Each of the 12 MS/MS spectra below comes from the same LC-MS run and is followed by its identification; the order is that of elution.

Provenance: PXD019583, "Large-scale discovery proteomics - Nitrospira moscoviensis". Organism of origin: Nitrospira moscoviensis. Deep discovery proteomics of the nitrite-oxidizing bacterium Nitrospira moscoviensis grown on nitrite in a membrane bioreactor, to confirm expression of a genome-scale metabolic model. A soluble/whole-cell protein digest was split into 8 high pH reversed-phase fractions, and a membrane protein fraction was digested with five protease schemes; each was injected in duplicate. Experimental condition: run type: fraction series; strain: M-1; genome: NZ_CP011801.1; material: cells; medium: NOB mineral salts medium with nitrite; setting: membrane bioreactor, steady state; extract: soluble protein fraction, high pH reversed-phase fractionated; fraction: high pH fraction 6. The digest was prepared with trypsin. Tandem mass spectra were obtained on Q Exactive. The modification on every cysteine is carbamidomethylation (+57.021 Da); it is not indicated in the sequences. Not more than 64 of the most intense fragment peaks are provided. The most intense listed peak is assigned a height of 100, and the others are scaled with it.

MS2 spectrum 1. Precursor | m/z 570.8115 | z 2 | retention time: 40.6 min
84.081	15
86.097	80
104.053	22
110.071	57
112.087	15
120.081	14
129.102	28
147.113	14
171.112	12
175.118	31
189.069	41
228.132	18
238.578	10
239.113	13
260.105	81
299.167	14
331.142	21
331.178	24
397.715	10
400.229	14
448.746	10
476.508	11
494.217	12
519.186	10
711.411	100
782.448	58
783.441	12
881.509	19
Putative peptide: MGAVAPSLAAPR (fairly confident)
Modified residues: none
Elemental formula: C49H85N15O14S
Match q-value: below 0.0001
Neutral mass: 1139.608 Da
Peak identities: 86.097 Imm-L/I, 104.053 Imm-M, 112.087 Imm-R-17, 171.112 int. AV, 175.118 y1, 189.069 b2, 228.132 int. GAV, 260.105 b3, 299.167 y6-17(2+), 711.411 y7, 782.448 y8, 881.509 y9

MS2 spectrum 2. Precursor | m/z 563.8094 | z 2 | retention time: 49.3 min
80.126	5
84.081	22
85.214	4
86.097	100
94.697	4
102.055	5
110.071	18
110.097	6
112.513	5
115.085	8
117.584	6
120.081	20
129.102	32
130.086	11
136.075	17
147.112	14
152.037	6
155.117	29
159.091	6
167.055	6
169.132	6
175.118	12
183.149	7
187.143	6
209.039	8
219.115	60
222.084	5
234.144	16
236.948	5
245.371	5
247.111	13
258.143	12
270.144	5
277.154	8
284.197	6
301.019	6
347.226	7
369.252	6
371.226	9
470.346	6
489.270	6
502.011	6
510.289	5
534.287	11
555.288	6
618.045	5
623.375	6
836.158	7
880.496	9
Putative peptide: M(ox)VSGILYISK (confident)
Modified residues: oxidation on M1
Elemental formula: C51H87N11O15S
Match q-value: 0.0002
Neutral mass: 1125.604 Da
Peak identities: 84.081 Imm-K-17, 86.097 Imm-L/I, 129.102 y1-18, 130.086 y1-17, 136.075 Imm-Y, 147.112 y1, 219.115 a2, 234.144 y2, 247.111 b2, 258.143 int. SGI, 270.144 b3-64, 277.154 int. LY, 284.197 int. GIL, 347.226 y3, 371.226 int. SGIL, 510.289 y4, 555.288 precursor-17(2+), 623.375 y5, 880.496 y8

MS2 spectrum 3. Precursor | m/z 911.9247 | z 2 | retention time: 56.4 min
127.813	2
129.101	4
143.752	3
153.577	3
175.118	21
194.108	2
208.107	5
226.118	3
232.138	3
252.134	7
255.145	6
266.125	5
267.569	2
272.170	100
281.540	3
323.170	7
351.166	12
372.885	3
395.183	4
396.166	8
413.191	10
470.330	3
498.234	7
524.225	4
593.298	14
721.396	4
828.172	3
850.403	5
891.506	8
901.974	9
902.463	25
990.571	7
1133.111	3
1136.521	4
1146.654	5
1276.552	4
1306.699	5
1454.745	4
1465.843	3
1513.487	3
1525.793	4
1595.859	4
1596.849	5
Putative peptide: QFHQFGVESFGTADPR (fairly confident)
Modified residues: none
Elemental formula: C82H115N23O25
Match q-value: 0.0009
Neutral mass: 1821.835 Da
Peak identities: 175.118 y1, 255.145 y2-17, 266.125 int. HQ, 272.170 y2, 395.183 b3-18, 396.166 b3-17, 413.191 b3, 524.225 b4-17, 850.403 y8

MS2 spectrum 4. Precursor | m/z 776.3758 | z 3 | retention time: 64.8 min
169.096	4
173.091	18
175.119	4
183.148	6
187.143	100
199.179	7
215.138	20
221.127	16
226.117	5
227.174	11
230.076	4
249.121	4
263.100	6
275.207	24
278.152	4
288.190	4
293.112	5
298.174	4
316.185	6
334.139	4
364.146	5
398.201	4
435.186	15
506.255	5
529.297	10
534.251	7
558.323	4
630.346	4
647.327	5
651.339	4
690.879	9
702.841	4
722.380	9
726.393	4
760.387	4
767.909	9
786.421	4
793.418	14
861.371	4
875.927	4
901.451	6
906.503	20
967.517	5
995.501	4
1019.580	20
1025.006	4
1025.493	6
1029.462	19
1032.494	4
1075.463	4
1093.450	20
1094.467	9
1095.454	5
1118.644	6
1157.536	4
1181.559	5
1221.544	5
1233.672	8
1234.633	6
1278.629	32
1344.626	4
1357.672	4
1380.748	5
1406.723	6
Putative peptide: TITFDTGGISLKPAENM(ox)EQMK (fairly confident)
Modified residues: oxidation on M17
Elemental formula: C99H163N25O35S2
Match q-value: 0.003
Neutral mass: 2326.106 Da
Peak identities: 187.143 a2, 215.138 b2, 278.152 y2, 288.190 a3, 298.174 b3-18, 316.185 b3, 364.146 int. TFD, 861.371 y7-64, 1025.493 b19(2+), 1029.462 y9-64, 1075.463 y9-18, 1093.450 y9, 1221.544 y10, 1357.672 y12-64

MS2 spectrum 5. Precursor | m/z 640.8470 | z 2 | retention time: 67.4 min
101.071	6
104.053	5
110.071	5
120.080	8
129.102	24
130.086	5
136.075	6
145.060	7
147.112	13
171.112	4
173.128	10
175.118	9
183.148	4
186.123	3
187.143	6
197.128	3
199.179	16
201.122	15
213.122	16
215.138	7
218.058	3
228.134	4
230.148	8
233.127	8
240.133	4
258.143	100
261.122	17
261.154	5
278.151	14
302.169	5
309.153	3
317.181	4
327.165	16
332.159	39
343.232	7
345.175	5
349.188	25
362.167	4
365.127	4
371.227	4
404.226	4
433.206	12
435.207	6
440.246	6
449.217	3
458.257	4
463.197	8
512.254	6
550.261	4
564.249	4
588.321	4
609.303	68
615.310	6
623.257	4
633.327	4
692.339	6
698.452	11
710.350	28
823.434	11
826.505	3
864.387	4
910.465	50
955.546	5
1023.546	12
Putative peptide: SGLISITPYAMK (confident)
Modified residues: none
Elemental formula: C58H97N13O17S
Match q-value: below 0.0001
Neutral mass: 1279.679 Da
Peak identities: 104.053 Imm-M, 129.102 y1-18, 130.086 y1-17, 136.075 Imm-Y, 145.060 b2, 147.112 y1, 171.112 int. GL, 173.128 int. IS-28, 187.143 int. IT-28, 197.128 int. IT-18, 201.122 int. IS, 215.138 int. IT, 230.148 a3, 240.133 b3-18, 258.143 b3, 261.122 y2-17, 278.151 y2, 302.169 int. SIT, 332.159 y3-17, 343.232 a4, 349.188 y3, 362.167 int. TPY, 371.227 b4, 433.206 int. TPYA, 440.246 b5-18, 458.257 b5, 463.197 int. PYAM, 512.254 y4, 588.321 y11-18(2+), 609.303 y5, 692.339 y6-18, 710.350 y6, 823.434 y7, 910.465 y8, 1023.546 y9
Apparently also in the isolation window: FKQPILNVLDAQTGMNK [z=3] - 261.154 y2, 404.226 b3, 449.217 y4, 550.261 y5, 864.387 y8

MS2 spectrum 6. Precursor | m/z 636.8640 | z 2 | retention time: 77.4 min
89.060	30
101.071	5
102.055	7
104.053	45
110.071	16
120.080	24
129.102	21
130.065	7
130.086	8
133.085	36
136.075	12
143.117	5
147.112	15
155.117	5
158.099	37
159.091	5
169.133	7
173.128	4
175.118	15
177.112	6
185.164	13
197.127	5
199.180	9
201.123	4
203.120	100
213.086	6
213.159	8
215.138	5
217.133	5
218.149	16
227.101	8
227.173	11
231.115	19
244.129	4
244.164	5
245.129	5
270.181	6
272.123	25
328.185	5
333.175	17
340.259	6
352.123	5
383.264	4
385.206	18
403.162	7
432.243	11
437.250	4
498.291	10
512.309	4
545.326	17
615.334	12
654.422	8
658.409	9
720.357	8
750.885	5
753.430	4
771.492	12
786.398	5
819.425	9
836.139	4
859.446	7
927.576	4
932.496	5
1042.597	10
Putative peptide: MVDGVLILVDAK (confident)
Modified residues: none
Elemental formula: C57H101N13O17S
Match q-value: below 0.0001
Neutral mass: 1271.713 Da
Peak identities: 104.053 Imm-M, 129.102 y1-18, 130.086 y1-17, 147.112 y1, 201.123 y2-17, 203.120 a2, 218.149 y2, 231.115 b2, 270.181 int. GVL, 272.123 int. VDG, 328.185 int. LVD, 333.175 y3, 340.259 int. LIL, 383.264 int. GVLI, 385.206 int. DGVL, 403.162 b4, 432.243 y4, 545.326 y5, 658.409 y6, 771.492 y7, 927.576 y9

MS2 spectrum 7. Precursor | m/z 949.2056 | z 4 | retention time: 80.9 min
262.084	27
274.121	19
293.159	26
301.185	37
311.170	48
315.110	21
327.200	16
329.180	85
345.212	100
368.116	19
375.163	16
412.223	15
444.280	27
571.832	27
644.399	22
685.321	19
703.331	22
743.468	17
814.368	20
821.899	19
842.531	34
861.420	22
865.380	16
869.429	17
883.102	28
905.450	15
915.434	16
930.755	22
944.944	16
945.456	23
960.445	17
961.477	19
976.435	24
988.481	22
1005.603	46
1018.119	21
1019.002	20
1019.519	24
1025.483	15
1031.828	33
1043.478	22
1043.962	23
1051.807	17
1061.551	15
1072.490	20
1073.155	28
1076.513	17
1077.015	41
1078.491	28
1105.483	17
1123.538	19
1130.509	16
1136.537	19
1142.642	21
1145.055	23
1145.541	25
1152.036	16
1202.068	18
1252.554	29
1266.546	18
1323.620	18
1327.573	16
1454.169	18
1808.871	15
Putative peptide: EKATCLEGATSPFLHDDLANGTCYHYVVTVVTPK (fairly confident)
Modified residues: only the fixed ones
Elemental formula: C167H257N43O54S2
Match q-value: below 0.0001
Neutral mass: 3792.793 Da
Peak identities: 262.084 int. TC, 274.121 int. CL, 301.185 a3, 311.170 b3-18, 327.200 y3-18, 329.180 b3, 345.212 y3, 368.116 int. HDD, 412.223 b4-18, 444.280 y4, 571.832 y10(2+), 644.399 y6, 685.321 b6-18, 703.331 b6, 743.468 y7, 814.368 b7-18, 821.899 b15(2+), 842.531 y8, 869.429 y15(2+), 944.944 precursor-17(4+), 945.456 y25(3+), 960.445 b9, 961.477 y17(2+), 1005.603 y9, 1019.002 y18(2+), 1043.478 b10-18, 1076.513 y19(2+), 1077.015 b20-18(2+), 1130.509 b11-18, 1136.537 y20-17(2+), 1142.642 y10, 1145.055 y20(2+), 1808.871 y16

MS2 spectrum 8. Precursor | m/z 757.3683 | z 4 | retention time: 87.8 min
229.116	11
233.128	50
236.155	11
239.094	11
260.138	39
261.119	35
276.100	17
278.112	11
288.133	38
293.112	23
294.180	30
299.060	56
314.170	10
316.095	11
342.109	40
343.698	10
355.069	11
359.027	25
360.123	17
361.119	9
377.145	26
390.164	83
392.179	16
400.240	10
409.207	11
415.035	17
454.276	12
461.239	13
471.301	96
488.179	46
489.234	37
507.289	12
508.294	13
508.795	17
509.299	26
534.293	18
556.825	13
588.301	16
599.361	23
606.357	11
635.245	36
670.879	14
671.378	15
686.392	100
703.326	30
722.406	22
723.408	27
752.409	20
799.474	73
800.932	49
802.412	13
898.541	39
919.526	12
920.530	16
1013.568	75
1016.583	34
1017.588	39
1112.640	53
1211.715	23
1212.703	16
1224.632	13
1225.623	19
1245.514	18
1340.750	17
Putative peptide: ETM(ox)QFFDKYGYPYEVVDVLSQPAKR (fairly confident)
Modified residues: oxidation on M3
Elemental formula: C139H204N32O42S
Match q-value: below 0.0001
Neutral mass: 3025.444 Da
Peak identities: 229.116 int. EV, 236.155 y4(2+), 276.100 int. M(ox)Q, 293.112 int. YE, 314.170 int. VVD, 343.698 y6(2+), 360.123 b3-18, 377.145 int. TM(ox)Q, 390.164 int. PYE, 392.179 int. YEV, 400.240 y7(2+), 454.276 y4-17, 471.301 y4, 488.179 b4-18, 489.234 int. PYEV, 507.289 y9(2+), 534.293 y14(3+), 556.825 y10(2+), 588.301 int. PYEVV, 599.361 y5, 606.357 y11(2+), 635.245 b5-18, 670.879 y12(2+), 671.378 y12(2+) 13C, 686.392 y6, 703.326 int. PYEVVD, 752.409 y13(2+), 799.474 y7, 800.932 y14(2+), 898.541 y8, 1013.568 y9, 1112.640 y10, 1211.715 y11, 1245.514 b10-18, 1340.750 y12

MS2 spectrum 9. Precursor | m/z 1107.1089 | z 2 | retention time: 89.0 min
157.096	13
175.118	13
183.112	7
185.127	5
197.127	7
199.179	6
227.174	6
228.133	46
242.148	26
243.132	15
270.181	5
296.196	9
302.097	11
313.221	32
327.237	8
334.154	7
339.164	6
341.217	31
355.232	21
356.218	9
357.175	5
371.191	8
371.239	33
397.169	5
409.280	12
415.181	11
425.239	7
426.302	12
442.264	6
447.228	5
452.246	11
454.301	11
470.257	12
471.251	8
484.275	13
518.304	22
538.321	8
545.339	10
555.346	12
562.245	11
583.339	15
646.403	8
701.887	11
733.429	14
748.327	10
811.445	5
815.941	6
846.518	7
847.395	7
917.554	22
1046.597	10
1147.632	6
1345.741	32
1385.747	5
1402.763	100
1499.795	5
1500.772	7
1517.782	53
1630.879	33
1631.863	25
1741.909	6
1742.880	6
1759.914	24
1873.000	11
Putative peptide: VGALLELDGPTTEALSKFPVR (confident)
Modified residues: none
Elemental formula: C100H165N25O31
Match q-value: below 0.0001
Neutral mass: 2212.203 Da
Peak identities: 157.096 b2, 175.118 y1, 185.127 int. AL, 197.127 int. PV, 199.179 int. LL-28, 227.174 int. LL, 228.133 b3, 242.148 int. GAL, 243.132 int. LE, 313.221 a4, 341.217 b4, 355.232 int. GALL, 356.218 int. LLE, 357.175 int. GPTT, 371.239 y3, 415.181 int. ELDG, 426.302 a5, 454.301 b5, 518.304 y4, 555.346 a6, 583.339 b6, 646.403 y5, 701.887 y13(2+), 733.429 y6, 811.445 b8, 815.941 y15(2+), 846.518 y7, 917.554 y8, 1046.597 y9, 1147.632 y10, 1345.741 y12, 1385.747 y13-17, 1402.763 y13, 1499.795 y14-18, 1500.772 y14-17, 1517.782 y14, 1630.879 y15, 1741.909 y16-18, 1742.880 y16-17, 1759.914 y16, 1873.000 y17

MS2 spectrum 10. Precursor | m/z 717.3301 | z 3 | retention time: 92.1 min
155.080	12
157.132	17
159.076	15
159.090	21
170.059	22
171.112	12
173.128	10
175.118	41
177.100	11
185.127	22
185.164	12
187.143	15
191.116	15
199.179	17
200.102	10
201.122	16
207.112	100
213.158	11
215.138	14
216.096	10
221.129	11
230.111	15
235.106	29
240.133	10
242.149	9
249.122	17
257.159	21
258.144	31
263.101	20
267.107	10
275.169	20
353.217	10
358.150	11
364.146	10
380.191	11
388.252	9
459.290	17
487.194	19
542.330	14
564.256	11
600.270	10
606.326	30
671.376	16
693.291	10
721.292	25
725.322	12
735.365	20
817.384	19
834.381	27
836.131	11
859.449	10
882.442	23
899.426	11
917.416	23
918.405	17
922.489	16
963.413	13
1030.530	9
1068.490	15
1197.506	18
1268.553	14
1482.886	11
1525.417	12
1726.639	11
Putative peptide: SFGYHELTFDAFEM(ox)ALQK (confident)
Modified residues: oxidation on M14
Elemental formula: C99H140N22O30S
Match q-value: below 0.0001
Neutral mass: 2148.968 Da
Peak identities: 207.112 a2, 235.106 b2, 257.159 y2-18, 258.144 y2-17, 275.169 y2, 358.150 int. GYH, 364.146 int. TFD, 380.191 int. HEL, 388.252 y3, 459.290 y4, 487.194 int. GYHE, 542.330 y5-64, 606.326 y5, 693.291 a6, 721.292 b6, 735.365 y6, 834.381 b7, 882.442 y7, 917.416 b8-18, 1068.490 y9, 1197.506 b10, 1268.553 b11

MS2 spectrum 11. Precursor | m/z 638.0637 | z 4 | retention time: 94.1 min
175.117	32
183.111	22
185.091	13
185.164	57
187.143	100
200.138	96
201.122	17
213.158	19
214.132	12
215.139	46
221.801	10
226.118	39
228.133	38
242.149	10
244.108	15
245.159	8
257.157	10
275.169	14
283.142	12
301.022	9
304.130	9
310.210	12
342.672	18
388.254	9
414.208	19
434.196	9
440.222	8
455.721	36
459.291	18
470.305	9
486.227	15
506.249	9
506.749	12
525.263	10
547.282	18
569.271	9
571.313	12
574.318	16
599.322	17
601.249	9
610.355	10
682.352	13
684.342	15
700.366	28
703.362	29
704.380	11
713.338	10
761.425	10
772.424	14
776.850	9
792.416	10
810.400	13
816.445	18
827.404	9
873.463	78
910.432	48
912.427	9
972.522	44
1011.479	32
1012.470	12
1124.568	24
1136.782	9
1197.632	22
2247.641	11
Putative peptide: NIWIPSMYGTYVITPEHLSGDR (fairly confident)
Modified residues: none
Elemental formula: C116H173N29O34S
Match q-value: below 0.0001
Neutral mass: 2548.226 Da
Peak identities: 175.117 y1, 200.138 a2, 228.133 b2, 342.672 y6(2+), 414.208 b3, 434.196 y4, 455.721 y8(2+), 506.249 y9(2+), 547.282 y5, 684.342 y6, 910.432 y8, 1011.479 y9, 1124.568 y10

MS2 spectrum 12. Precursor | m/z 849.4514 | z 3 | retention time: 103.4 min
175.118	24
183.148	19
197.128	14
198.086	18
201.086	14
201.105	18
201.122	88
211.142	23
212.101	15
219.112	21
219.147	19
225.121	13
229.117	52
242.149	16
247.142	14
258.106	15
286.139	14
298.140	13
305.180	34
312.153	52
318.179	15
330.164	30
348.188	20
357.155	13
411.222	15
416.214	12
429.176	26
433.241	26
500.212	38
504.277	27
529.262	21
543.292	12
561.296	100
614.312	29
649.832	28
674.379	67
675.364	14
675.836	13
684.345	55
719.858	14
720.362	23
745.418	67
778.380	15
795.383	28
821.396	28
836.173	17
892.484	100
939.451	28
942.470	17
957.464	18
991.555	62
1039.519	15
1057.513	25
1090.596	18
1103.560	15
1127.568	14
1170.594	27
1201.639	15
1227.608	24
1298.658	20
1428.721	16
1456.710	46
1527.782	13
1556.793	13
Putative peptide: DLTVDEVRELGASAVVFAIGAQGTK (confident)
Modified residues: none
Elemental formula: C111H184N30O38
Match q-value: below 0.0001
Neutral mass: 2545.332 Da
Peak identities: 201.122 a2, 219.112 int. FA, 219.147 int. VF-28, 229.117 b2, 242.149 int. LGA, 247.142 int. VF, 305.180 y3, 312.153 b3-18, 318.179 int. VFA, 330.164 b3, 411.222 b4-18, 416.214 y4-17, 433.241 y4, 504.277 y5, 529.262 b9(2+), 543.292 y6-18, 561.296 y6, 614.312 b11(2+), 649.832 b12(2+), 674.379 y7, 684.345 b13-18(2+), 719.858 b14-18(2+), 720.362 b14-17(2+), 745.418 y8, 892.484 y9, 991.555 y10, 1057.513 b9, 1170.594 b10, 1227.608 b11, 1298.658 b12, 1428.721 a14, 1456.710 b14